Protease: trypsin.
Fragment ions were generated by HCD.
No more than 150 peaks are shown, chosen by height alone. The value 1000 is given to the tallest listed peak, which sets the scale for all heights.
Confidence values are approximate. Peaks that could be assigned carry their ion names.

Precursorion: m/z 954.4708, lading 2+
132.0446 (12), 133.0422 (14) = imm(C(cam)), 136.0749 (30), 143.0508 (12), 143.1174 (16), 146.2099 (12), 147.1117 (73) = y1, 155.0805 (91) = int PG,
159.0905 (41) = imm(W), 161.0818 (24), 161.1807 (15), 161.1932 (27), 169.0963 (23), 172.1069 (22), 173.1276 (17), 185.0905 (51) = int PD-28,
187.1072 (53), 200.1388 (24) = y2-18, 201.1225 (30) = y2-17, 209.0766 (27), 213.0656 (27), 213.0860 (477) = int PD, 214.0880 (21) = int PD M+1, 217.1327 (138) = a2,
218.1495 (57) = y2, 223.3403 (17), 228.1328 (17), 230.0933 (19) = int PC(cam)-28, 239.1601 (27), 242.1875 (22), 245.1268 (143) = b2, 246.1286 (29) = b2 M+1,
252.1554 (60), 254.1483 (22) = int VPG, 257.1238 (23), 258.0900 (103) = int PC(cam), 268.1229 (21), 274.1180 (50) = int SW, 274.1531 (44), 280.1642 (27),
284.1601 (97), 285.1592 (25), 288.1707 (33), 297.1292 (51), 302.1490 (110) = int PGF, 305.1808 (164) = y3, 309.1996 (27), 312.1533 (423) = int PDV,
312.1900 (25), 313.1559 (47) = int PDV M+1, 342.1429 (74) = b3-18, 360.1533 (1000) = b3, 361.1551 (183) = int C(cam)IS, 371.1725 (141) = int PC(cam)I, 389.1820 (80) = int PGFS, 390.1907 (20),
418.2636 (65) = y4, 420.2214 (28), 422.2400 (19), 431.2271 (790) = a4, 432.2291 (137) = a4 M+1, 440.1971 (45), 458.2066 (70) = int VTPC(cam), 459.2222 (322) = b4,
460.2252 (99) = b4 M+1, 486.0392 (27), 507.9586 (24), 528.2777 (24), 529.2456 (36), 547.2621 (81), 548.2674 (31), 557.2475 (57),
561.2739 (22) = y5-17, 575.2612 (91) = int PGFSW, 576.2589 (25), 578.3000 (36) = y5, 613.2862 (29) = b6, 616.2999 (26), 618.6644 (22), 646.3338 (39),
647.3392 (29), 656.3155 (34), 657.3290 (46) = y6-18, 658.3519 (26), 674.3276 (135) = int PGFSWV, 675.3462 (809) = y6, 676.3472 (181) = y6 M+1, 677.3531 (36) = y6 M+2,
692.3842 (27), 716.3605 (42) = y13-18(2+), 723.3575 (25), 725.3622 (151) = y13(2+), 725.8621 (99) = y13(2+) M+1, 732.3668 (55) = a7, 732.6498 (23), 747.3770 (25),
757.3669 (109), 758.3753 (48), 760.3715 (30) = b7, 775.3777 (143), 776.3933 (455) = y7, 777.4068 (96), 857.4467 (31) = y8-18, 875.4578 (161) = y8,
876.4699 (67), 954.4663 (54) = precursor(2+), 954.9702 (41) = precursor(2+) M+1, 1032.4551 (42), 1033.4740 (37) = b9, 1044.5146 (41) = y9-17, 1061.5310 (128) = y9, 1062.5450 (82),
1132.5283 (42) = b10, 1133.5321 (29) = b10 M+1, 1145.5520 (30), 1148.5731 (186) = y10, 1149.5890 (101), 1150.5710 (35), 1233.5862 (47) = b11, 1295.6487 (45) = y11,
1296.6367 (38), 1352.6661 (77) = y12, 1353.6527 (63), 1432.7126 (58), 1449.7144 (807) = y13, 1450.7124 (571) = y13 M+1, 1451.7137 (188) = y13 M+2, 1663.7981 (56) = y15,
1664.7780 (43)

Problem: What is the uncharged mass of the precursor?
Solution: 1906.927 Da, where the mass equals 2 times (m/z − 1.00728).

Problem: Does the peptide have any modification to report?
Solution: Yes, record carbamidomethylation on C13.

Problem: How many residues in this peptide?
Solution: It contains 17 residues.

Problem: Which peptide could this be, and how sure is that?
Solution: FPDVPGFSWVTPC(cam)ISAK [confident]